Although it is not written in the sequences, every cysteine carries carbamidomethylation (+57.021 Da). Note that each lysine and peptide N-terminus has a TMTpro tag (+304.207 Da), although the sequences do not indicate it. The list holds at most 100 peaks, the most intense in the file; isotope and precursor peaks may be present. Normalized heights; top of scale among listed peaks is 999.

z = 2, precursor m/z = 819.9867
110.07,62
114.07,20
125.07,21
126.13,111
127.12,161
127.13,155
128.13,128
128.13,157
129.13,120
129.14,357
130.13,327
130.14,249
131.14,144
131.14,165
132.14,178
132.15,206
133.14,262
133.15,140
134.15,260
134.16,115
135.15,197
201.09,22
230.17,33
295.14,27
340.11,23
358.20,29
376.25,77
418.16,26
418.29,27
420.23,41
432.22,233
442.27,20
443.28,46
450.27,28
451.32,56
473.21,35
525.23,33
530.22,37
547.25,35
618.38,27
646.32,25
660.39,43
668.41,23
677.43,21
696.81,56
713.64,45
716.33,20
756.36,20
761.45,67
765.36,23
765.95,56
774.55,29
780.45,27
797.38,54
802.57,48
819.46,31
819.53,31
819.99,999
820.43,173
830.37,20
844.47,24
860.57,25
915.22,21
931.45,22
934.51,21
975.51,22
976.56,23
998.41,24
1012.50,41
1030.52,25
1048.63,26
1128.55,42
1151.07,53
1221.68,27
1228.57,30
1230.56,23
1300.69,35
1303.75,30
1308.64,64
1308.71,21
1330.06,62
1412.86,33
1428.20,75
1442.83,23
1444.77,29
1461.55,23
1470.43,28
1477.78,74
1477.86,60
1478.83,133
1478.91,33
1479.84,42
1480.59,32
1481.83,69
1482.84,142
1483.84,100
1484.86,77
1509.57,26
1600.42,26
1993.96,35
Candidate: LKIEDQER - 0.90
PTMs: only the fixed ones | Molecular formula: C59[13C]14H125N15[15N]4O22 | Error: -0.6 ppm | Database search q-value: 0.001 | Protein: Kinesin heavy chain isoform 5C (KIF5C, O60282) | Location: 756-763 | Measured neutral mass: 1637.959 Da | Order not fixed by the main ion series: K2-E4, E7-R8
Explained peaks:
126.13,reporter ion
127.12,reporter ion
127.13,reporter ion
128.13,reporter ion
128.13,reporter ion
129.13,reporter ion
129.14,reporter ion
130.13,reporter ion
130.14,reporter ion
131.14,reporter ion
131.14,reporter ion
132.14,reporter ion
132.15,reporter ion
133.14,reporter ion
133.15,reporter ion
134.15,reporter ion
134.16,reporter ion
135.15,reporter ion
418.29,b1
432.22,y3
530.22,y4-NH3
547.25,y4
668.41,b6^2+
819.99,prec^2+
1221.68,y7

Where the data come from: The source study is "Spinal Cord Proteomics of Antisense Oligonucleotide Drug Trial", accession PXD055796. The analysed material came from Homo sapiens. Sample details: run type: fraction series; material: spinal cord tissue; extract: high-pH reversed-phase peptide fraction; fraction: 86. Proteins were subjected to digestion with trypsin. MS instrument: Orbitrap Astral | fragmentation: HCD.